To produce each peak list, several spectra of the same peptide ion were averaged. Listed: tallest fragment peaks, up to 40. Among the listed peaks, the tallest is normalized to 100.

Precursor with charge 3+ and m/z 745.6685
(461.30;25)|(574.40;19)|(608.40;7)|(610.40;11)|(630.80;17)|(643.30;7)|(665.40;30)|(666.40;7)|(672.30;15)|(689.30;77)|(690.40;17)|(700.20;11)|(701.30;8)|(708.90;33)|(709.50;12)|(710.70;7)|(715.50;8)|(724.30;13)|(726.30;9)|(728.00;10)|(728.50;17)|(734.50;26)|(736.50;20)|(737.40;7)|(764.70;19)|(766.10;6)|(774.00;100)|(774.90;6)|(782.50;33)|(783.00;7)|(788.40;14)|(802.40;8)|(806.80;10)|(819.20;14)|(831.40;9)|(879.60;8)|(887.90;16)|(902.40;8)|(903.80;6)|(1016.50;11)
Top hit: IDAENEFSNQANNVDLGNDR
Assignment confidence: very high
Monoisotopic mass: 2233.9836 Da; Share of listed intensity explained: 67%; Bonds covered: 11 of 19; Order not shown by the fragments: I1-E4, N5-E6, Q10-A11, G17-R20
Peaks accounted for:
y4: 461.30
y5: 574.40
y6: 689.30
y7: 788.40
y8: 902.40
y9: 1016.50
y11²⁺: 608.40
y12²⁺: 665.40
y13²⁺: 708.90
y14²⁺: 782.50
y16²⁺: 903.80
b6: 672.30
b11²⁺: 610.40
b13²⁺: 724.30
b14²⁺: 774.00
b15²⁺: 831.40
b16²⁺: 887.90
b7-NH3: 802.40
b13-H2O²⁺: 715.50
y6 13C: 690.40

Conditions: Sample source (organism): Schizosaccharomyces pombe. The spectra were recorded with CID fragmentation. Fragment tolerance: 0.5 m/z.